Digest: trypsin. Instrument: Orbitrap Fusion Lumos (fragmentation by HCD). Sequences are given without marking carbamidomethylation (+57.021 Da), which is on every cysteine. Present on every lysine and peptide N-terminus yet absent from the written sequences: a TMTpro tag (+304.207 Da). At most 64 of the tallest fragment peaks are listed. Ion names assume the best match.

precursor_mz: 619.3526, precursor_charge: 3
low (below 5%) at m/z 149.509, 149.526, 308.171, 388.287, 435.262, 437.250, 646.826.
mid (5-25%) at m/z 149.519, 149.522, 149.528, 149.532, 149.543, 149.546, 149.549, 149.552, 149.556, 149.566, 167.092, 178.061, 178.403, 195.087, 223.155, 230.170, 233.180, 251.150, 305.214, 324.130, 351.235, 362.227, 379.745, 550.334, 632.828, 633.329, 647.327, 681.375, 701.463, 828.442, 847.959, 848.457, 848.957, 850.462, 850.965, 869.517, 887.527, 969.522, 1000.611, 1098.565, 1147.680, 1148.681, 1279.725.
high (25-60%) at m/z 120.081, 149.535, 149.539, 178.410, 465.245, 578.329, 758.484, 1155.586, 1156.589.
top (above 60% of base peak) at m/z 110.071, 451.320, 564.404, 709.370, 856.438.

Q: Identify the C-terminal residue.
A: Lysine, K.

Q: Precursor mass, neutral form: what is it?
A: 1855.036 Da [(m/z − 1.00728) × 3].

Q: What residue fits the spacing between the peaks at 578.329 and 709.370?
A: Subtraction gives 131.041, which matches the residue mass of methionine (M) (131.040).

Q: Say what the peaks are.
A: 451.320 (y1+); 564.404 (y2+); 709.370 (b3+); 856.438 (b4+); 110.071 (imm H); 578.329 (b2+); 465.245 (b1+); 120.081 (imm F); 1156.589 (b7+ isotope); 1155.586 (b7+); 758.484 (y4+); 969.522 (b5+); 351.235 (y3++); 1098.565 (b6+); 701.463 (y3+); 195.087 (GH internal); 887.527 (y5+); 167.092 (GH-CO internal); 379.745 (y4++); 828.442 (a4+); 223.155 (HL-CO internal); 1000.611 (y6+); 305.214 (cleaved tag); 681.375 (a3+); 251.150 (HL internal); 550.334 (a2+); 1148.681 (y7+ isotope); 1147.680 (y7+); 324.130 (EGH internal); 869.517 (y5-H2O+); 435.262 (y5-H2O++); 308.171 (GHL internal); 646.826 (b8++); 437.250 (a1+)

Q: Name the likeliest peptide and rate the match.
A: CIMFLEGHLK, probability 0.99

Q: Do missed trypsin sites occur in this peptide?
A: There are none.

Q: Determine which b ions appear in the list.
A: b1, b2, b3, b4, b5, b6, b7 and b8.